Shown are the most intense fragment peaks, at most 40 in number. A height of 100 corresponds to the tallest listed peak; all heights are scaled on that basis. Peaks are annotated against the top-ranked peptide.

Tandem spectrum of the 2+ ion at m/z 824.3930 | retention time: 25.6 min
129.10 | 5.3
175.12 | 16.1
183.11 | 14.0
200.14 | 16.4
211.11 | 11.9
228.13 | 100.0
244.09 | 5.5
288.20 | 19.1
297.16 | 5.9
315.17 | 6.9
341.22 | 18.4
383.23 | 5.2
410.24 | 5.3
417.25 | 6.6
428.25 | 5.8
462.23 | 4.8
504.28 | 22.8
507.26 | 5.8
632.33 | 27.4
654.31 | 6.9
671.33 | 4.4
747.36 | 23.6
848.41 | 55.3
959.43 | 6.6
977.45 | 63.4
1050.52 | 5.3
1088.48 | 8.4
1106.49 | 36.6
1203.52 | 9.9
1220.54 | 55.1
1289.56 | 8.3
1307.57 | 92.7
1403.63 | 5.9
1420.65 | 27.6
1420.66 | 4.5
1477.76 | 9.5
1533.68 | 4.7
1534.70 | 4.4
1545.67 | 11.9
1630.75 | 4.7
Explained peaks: [(175.12, "y1 +R"), (288.20, "y2 +I"), (417.25, "y3 +E"), (504.28, "y4 +S"), (632.33, "y5 +Q"), (747.36, "y6 +D"), (848.41, "y7 +T"), (977.45, "y8 +E"), (1106.49, "y9 +E"), (1220.54, "y10 +N"), (1307.57, "y11 +S"), (1420.65, "y12 +L"), (1534.70, "y13 +N"), (228.13, "b2 +LN"), (341.22, "b3 +L"), (428.25, "b4 +S"), (671.33, "b6 +NE"), (1088.48, "y9-H2O"), (1203.52, "y10-NH3"), (1289.56, "y11-H2O"), (1403.63, "y12-NH3"), (211.11, "b2-NH3"), (410.24, "b4-H2O"), (654.31, "b6-NH3"), (200.14, "a2"), (244.09, "internal NE"), (297.16, "internal NLS-H2O"), (315.17, "internal NLS")]
Proposed peptides: {"LNLSNEETDQSEIR": 0.99}
Modifications: none
Monoisotopic mass: 1646.7748 Da
Error: -2.0 ppm
Bonds covered: 13 of 13
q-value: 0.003
From protein: Partner and localizer of BRCA2 (PALB2, Q86YC2)
Protein positions: 451-464
Organism: Homo sapiens
Precursor neutral mass: 1646.771 Da
Cleavage: one end was not made by the enzyme

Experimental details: Sample species: Homo sapiens. Proteolysis was carried out with trypsin. MS/MS on Q Exactive, fragmentation by HCD.